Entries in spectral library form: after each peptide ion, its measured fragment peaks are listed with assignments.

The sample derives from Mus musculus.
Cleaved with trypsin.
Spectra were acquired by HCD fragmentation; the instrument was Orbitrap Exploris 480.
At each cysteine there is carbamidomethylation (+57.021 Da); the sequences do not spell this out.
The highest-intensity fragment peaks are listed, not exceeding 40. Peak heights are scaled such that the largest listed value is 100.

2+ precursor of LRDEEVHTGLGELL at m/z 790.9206
* 110.071,10 [imm H]
* 129.103,9
* 136.076,53
* 157.134,16
* 185.129,19
* 185.164,11
* 201.124,14
* 213.161,13
* 235.109,10
* 237.123,13
* 440.220,9 [b7++]
* 510.248,11 [b9-H2O++]
* 519.257,21 [b9++]
* 561.801,12
* 575.797,21 [b10++]
* 604.309,18 [b11++]
* 643.308,11 [b5]
* 654.835,15
* 659.824,12 [b12-H2O++]
* 668.830,100 [b12++]
* 702.399,9 [y7]
* 711.373,11
* 725.371,55 [b13++]
* 742.372,18 [b6]
* 768.333,14
* 781.911,27 [precursor-H2O++]
* 782.413,30 [precursor-NH3++]
* 839.460,10 [y8]
* 879.433,29 [b7]
* 882.437,9
* 968.461,15
* 969.465,23
* 980.485,12 [b8]
* 1131.517,10
* 1132.521,28
* 1162.507,15
* 1232.583,9
* 1233.570,24
* 1234.592,9
* 1396.639,15
Posterior probability: 99%

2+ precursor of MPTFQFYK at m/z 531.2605
* 120.081,35 [imm F]
* 129.102,20 [y1-H2O]
* 130.087,14 [y1-NH3]
* 136.076,15 [imm Y]
* 147.113,27 [y1]
* 150.058,18
* 156.077,11
* 157.134,12
* 171.113,14 [PT-CO internal]
* 181.097,10 [PT-H2O internal]
* 185.128,11
* 199.108,15 [PT internal]
* 201.105,12 [a2]
* 232.075,9
* 233.165,9
* 235.119,15
* 253.130,57
* 258.144,9
* 286.140,30
* 310.176,11 [y2]
* 457.247,18 [y3]
* 465.740,100 [y7++]
* 474.230,14
* 585.304,15 [y4]
* 605.262,8
* 621.304,13 [PTFQF internal]
* 661.278,12
* 662.281,22
* 694.339,9
* 719.415,10
* 732.373,45 [y5]
* 763.388,9
* 765.379,11
* 775.366,20
* 832.498,17
* 833.419,75 [y6]
* 843.394,10
* 878.460,12
* 912.466,9 [y7-H2O]
* 930.472,96 [y7]
Posterior probability: 99%